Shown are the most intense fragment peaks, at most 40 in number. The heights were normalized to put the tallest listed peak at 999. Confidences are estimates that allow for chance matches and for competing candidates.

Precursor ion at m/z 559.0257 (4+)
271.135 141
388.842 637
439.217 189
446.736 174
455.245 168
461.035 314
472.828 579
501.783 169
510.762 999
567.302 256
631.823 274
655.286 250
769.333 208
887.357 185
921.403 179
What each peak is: 439.217 (y3); 655.286 (y5); 769.333 (y6); 446.736 (b7++); 510.762 (b8++); 567.302 (b9++); 631.823 (b10++); 455.245 (b11+++)
Suggested sequence: RIQEIHDQLETTNSEYEK
Assignment confidence: 0.90
Modifications: none | Calculated mass: 2232.0659 Da | Mass error: +3.5 ppm | Share of listed intensity explained: 53% | Bonds covered: 8 of 17 | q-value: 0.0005 | From protein: 60 kDa heat shock protein, mitochondrial (hspd1.L, A0A1L8EX90) | Position in protein: 370-387 | Species: Xenopus laevis | Precursor neutral mass: 2232.074 Da | Residues the ladder does not order: R1-D7, S14-E15, Y16-K18

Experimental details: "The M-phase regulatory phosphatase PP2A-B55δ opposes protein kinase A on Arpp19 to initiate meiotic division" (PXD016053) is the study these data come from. The sample is from Xenopus laevis. The digestion used trypsin. Mass spectrometer used: Q Exactive Plus.